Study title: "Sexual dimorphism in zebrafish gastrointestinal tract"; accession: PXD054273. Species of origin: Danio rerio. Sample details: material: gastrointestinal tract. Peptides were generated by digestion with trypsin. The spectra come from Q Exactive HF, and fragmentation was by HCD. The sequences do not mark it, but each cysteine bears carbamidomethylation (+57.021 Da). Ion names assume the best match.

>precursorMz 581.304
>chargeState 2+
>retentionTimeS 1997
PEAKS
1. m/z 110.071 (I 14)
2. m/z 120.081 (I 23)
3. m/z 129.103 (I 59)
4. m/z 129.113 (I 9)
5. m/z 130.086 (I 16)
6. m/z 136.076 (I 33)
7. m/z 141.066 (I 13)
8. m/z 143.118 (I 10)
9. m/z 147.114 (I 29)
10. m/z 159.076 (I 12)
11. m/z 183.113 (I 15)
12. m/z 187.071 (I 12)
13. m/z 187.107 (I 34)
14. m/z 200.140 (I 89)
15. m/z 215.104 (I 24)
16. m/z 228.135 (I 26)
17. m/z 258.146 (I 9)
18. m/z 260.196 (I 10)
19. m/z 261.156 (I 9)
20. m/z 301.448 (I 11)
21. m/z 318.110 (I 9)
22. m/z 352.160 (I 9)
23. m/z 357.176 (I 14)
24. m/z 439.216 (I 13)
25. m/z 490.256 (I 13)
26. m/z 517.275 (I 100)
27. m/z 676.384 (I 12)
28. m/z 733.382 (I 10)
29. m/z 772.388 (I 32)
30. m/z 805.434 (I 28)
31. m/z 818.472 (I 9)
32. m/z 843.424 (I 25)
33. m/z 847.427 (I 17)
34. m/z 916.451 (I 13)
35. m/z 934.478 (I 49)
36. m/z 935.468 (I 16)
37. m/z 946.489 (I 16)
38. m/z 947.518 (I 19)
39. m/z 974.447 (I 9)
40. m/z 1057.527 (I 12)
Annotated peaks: 129.103 y1-H2O; 130.086 y1-NH3; 147.114 y1; 200.140 a2; 228.135 b2; 260.196 y2; 357.176 b3; 676.384 y6; 805.434 y7; 934.478 y8
Best hit: NLEEETSVLK, secure, 99%
Modifications: none
Formula: C49H84N12O20
Bonds covered: 5 of 9
Protein match: Titin isoform X1 (ttn.1, A0AC58GHJ4)
Position in protein: 5494-5503
Taxon: Danio rerio
Observed mass: 1160.593 Da